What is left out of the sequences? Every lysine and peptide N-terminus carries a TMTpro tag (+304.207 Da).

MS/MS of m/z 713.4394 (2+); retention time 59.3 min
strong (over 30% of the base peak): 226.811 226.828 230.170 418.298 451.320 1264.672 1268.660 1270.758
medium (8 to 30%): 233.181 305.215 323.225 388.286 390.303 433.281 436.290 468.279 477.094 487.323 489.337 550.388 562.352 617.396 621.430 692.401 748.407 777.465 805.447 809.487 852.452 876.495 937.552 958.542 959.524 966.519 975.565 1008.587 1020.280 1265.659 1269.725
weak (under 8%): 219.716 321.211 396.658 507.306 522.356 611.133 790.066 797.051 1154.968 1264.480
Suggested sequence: LAQGMAVK
P(correct): 99%
Other candidates: -
Formula: C51[13C]14H114N12[15N]4O16S
Theoretical neutral mass: 1424.8671 Da
Mass error: -2.0 ppm
Intensity explained: 38%
Bond coverage: 6 of 7
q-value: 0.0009
Precursor neutral mass: 1424.864 Da
Residues whose order the peaks leave open: G4-M5
Peak labels: {"y1": 451.320, "y2": 550.388, "y3": 621.430, "y5": 809.487, "y6": 937.552, "y7": 1008.587, "b1": 418.298, "b2": 489.337, "b3": 617.396, "b5": 805.447, "b6": 876.495, "b7": 975.565, "b7-NH3": 958.542, "a1": 390.303, "a5": 777.465, "whole tag": 305.215}

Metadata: The protease used was trypsin. Instrument used: Orbitrap Fusion Lumos.